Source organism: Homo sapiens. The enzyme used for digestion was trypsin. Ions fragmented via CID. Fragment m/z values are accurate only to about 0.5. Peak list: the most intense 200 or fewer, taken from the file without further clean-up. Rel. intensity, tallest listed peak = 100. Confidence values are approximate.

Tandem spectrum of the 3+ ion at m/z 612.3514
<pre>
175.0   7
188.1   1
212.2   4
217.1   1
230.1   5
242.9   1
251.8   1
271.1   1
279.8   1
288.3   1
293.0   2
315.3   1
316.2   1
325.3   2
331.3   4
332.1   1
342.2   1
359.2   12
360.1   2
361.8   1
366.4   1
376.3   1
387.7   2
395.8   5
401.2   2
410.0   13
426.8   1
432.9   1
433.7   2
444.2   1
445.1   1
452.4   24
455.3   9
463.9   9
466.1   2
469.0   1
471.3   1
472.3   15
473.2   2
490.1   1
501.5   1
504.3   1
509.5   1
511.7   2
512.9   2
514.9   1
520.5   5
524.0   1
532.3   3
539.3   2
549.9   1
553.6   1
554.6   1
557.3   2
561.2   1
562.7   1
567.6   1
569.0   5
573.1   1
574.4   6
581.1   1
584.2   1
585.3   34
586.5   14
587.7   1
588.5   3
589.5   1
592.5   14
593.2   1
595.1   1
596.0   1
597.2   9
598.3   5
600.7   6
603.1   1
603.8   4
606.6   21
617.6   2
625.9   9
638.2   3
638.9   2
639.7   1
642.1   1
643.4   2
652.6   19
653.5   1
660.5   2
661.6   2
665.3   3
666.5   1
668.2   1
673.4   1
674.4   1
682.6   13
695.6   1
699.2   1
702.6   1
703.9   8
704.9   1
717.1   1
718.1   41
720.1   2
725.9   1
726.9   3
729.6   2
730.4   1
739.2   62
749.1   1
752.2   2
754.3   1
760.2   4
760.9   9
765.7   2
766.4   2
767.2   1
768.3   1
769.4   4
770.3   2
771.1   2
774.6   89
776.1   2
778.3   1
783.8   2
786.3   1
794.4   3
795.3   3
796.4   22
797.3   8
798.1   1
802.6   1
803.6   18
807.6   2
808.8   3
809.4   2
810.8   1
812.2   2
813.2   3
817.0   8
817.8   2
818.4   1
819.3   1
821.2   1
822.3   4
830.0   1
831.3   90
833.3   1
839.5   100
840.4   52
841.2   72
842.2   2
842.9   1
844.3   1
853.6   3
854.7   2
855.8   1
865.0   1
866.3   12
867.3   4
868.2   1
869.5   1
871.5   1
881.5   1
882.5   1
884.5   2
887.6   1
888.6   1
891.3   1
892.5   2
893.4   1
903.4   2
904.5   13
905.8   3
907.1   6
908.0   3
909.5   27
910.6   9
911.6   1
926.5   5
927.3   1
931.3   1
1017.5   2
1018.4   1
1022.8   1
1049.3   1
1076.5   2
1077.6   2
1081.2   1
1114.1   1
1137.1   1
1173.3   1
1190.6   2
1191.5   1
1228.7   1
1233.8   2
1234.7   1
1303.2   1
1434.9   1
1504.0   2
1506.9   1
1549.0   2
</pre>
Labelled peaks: no ion series assigned
Best candidate: no reliable match
Neutral mass: 1834.032 Da